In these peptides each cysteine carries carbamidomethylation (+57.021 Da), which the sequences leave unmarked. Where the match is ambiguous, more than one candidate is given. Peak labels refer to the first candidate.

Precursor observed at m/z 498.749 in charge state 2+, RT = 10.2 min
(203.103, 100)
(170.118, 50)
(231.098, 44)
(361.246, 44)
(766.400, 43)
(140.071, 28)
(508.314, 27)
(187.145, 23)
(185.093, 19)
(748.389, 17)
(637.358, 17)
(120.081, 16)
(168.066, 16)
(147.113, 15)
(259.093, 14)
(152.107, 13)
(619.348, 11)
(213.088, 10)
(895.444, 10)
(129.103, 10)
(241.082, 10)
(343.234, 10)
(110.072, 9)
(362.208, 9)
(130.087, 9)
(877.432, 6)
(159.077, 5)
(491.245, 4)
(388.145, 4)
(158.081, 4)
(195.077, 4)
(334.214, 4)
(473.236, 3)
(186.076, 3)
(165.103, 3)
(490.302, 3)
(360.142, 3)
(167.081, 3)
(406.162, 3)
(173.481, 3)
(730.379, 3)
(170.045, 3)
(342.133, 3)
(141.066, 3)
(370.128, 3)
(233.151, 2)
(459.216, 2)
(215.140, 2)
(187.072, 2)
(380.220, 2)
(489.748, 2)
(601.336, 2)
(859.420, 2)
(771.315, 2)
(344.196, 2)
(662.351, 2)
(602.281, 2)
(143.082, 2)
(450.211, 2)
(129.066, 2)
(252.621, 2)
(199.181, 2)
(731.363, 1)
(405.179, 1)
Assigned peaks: 147.113 = y_1 +K, 361.246 = y_2 +K(hib), 508.314 = y_3 +F, 637.358 = y_4 +E, 766.400 = y_5 +E, 895.444 = y_6 +E, 231.098 = b_2 +TE, 360.142 = b_3 +E, 129.103 = y_1-H2O, 130.087 = y_1-NH3, 343.234 = y_2-H2O, 490.302 = y_3-H2O, 619.348 = y_4-H2O, 748.389 = y_5-H2O, 877.432 = y_6-H2O, 213.088 = b_2-H2O, 342.133 = b_3-H2O, 203.103 = a_2, 489.748 = prec-H2O++, 241.082 = internal EE-H2O, 259.093 = internal EE, 334.214 = internal FK(hib)-CO, 362.208 = internal FK(hib), 406.162 = internal EEF, 120.081 = imm F
Interpretation: TEEEFK(hib)K (highly likely)
Mods: hydroxyisobutyrylation on K6; Formula: C44H69N9O17; Calculated monoisotopic mass: 995.4811 Da; Cleavages seen: 6 of 6; Precursor neutral mass: 995.483 Da; Order not shown by the fragments: none

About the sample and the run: Derived from Mus musculus. The peptides come from proteins digested with trypsin. The instrument in this experiment was Q Exactive Plus; ions were fragmented by HCD.